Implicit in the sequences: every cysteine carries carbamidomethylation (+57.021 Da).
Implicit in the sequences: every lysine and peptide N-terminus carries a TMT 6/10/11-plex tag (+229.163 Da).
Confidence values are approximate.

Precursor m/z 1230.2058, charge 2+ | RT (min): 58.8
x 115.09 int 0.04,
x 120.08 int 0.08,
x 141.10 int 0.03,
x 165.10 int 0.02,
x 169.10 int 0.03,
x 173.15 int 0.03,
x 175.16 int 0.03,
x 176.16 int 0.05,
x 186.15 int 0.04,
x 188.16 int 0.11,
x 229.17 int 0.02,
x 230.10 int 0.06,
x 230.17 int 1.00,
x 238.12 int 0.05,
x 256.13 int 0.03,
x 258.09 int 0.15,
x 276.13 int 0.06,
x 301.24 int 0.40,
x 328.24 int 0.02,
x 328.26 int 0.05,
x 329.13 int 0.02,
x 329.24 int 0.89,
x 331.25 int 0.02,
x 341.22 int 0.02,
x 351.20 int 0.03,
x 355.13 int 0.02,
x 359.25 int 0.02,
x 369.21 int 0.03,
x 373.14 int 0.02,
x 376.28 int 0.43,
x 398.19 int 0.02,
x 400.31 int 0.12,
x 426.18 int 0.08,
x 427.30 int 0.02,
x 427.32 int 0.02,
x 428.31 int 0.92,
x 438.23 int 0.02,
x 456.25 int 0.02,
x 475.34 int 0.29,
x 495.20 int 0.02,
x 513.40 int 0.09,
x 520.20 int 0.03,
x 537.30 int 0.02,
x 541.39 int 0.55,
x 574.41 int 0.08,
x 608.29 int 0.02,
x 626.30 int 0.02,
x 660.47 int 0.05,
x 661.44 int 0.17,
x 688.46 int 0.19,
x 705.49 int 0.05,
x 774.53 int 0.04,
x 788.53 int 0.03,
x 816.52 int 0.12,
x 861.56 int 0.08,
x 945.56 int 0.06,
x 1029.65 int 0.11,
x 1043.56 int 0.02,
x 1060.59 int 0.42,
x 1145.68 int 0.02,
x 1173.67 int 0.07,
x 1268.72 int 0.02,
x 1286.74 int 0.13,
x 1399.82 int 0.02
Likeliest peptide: VVIFQEDIPCPASLSVVK
Assignment confidence: 99%
Formula: C107[13C]8H189N23[15N]2O31S
Monoisotopic mass: 2458.3911 Da
Mass error: +2.4 ppm
Matched intensity: 91%
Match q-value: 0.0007
Species: Mus musculus
Neutral mass: 2458.397 Da
Residues whose order the peaks leave open: P9-C10, P11-A12
Ions assigned: 120.08 [F immonium], 141.10 [PA-CO internal], 169.10 [PA internal], 230.10 [PC-CO internal], 230.17 [intact tag], 238.12 [PAS-H2O internal], 256.13 [PAS internal], 258.09 [PC internal], 276.13 [FQ internal], 301.24 [a(1)], 329.13 [CPA internal], 329.24 [b(1)], 355.13 [QED-H2O internal], 359.25 [y(1)-NH3], 369.21 [PASL internal], 373.14 [QED internal], 376.28 [y(1)], 400.31 [a(2)], 426.18 [PCPA internal], 428.31 [b(2)], 456.25 [PASLS internal], 475.34 [y(2)], 513.40 [a(3)], 520.20 [FQED internal], 541.39 [b(3)], 574.41 [y(3)], 626.30 [PCPASL internal], 660.47 [a(4)], 661.44 [y(4)], 688.46 [b(4)], 774.53 [y(5)], 788.53 [a(5)], 816.52 [b(5)], 861.56 [y(6)], 945.56 [b(6)], 1029.65 [y(8)], 1043.56 [b(7)-NH3], 1060.59 [b(7)], 1145.68 [a(8)], 1173.67 [b(8)], 1268.72 [y(10)-H2O], 1286.74 [y(10)], 1399.82 [y(11)]

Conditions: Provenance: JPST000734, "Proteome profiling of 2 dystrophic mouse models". Species sampled: Mus musculus. Recorded for this sample: strain: C57BL/6 background; material: tibialis anterior muscle; health: mixed: healthy and Duchenne muscular dystrophy models; time: 16 weeks of age; multiplexed genotypes: wild type, mdx, mdx52 (3 mice each); fraction: IEF fraction 43. Peptides were generated by digestion with trypsin. These are HCD spectra acquired on Q Exactive.